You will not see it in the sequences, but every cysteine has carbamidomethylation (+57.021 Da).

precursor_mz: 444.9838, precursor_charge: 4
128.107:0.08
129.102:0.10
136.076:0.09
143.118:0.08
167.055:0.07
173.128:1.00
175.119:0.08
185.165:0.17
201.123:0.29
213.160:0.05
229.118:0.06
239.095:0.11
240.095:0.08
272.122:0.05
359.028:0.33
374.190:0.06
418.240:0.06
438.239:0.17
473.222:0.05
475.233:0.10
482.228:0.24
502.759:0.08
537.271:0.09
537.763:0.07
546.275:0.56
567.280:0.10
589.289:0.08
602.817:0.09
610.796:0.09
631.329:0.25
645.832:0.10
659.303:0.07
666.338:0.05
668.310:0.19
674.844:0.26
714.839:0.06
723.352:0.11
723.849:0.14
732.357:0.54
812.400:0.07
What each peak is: {"418.240": "y3 +RDK", "438.239": "y7²⁺", "502.759": "y8²⁺ +E", "546.275": "y9²⁺ +S", "602.817": "y10²⁺ +I", "631.329": "y11²⁺ +G", "674.844": "y12²⁺ +S", "732.357": "y13²⁺ +D", "201.123": "b2 +TV", "129.102": "y1-H2O", "537.271": "y9-H2O²⁺", "537.763": "y9-NH3²⁺", "666.338": "y12-NH3²⁺", "723.352": "y13-H2O²⁺", "723.849": "y13-NH3²⁺", "173.128": "a2", "185.165": "int(VL-CO)", "213.160": "int(VL)", "229.118": "int(LD)"}
ID: TVLDSGISEVRSDRDK (99%)
Mods: none
Molecular formula: C72H125N23O29
Theoretical neutral mass: 1775.9014 Da
Error: +2.7 ppm
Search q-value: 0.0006
Source protein: Alpha-crystallin A chain (CRYAA, P02489)
Protein positions: 55-70
Organism: Homo sapiens
Residues whose order the peaks leave open: T1-V2, V10-D13, R14-K16

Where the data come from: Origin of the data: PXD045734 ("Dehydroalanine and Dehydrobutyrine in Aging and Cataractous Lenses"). The sample under study is from Homo sapiens. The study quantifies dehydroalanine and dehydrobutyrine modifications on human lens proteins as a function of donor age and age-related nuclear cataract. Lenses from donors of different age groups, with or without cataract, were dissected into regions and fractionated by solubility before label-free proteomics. Conditions of this sample: material: lens fiber cells; extract: urea-insoluble fraction; lens region: inner nucleus. Digestion was done with trypsin. Data were collected with HCD fragmentation on Q Exactive.